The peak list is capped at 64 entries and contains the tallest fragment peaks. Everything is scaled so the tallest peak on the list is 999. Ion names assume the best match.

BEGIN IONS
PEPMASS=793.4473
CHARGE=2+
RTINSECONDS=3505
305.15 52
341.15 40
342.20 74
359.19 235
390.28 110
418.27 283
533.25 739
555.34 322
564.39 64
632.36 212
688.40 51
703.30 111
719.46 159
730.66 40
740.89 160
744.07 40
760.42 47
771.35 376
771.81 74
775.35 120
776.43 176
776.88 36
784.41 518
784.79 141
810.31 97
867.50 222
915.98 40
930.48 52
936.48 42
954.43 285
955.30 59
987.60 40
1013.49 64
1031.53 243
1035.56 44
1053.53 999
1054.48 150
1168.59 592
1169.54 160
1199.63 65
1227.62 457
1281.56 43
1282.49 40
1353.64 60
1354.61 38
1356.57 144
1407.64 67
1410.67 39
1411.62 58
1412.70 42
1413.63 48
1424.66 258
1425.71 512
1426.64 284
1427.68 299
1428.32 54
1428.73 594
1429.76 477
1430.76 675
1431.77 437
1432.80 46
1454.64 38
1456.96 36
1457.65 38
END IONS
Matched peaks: y3-H2O 341.15; y3-NH3 342.20; y3 359.19; a1 390.28; b1 418.27; b2 533.25; y5 555.34; b3 632.36; b4 719.46; b5 776.43; parent-H2O^2 784.41; y8 810.31; y9 867.50; b7 930.48; y10-H2O 936.48; y10 954.43; y10+i 955.30; b8-H2O 1013.49; b8 1031.53; y11-H2O 1035.56; y11 1053.53; y11+i 1054.48; y12 1168.59; y12+i 1169.54; a10 1199.63; b10 1227.62; b12 1411.62; b12+i 1412.70
Rank 1: (+304.21)-IDVSGPGTPVPSR, probability 99%
Molecular formula: C63[13C]7H117N17[15N]2O22; Error: +0.3 ppm; Intensity explained: 54%; Backbone bonds with an ion: 9 of 12; Source protein: Glycoamylase-like domain-containing protein (KY5_5195c, A0A291QFH8); Protein positions: 70-82; Order not fixed by the main ion series: P6-G7, P9-V10, P11-S12

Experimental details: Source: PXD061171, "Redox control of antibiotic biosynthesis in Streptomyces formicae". The analysed material came from Streptomyces formicae. The sample: material: whole-cell biomass; medium: SFM agar; time: 5 days growth. The digesting enzyme was trypsin. Measured on Orbitrap Eclipse (CID). The fragment scans are low resolution (about ±0.5 m/z).